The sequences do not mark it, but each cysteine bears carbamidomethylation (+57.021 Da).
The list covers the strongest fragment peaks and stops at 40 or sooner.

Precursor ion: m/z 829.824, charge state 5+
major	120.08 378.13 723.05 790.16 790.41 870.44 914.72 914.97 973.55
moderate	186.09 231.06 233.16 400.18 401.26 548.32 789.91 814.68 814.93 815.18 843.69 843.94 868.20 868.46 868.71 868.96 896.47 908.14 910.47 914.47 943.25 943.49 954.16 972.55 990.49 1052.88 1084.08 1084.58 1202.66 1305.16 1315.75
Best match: DDFLGQVDVPLSHLPTEDPTMERPYTFKDFLLRPR [60%] / other [40%]
Explained peaks:
723.05  y17³⁺
120.08  Imm-F
870.44  y21³⁺
378.13  b3
1052.88  y26³⁺
1084.58  y17²⁺ iso1
401.26  y6²⁺
1305.16  y21²⁺
231.06  b2
1084.08  y17²⁺
548.32  int(PLSHL)
908.14  y22³⁺
400.18  int(GQVD)

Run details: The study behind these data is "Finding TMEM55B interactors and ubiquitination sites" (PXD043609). This one is from Homo sapiens. Experimental condition: strain: U2OS; material: cells; genotype: overexpression of TMEM55B-GFP; extract: GFP immunoprecipitation, gel bands. Cleaved with trypsin. Instrument and fragmentation method: Orbitrap Fusion Lumos, HCD.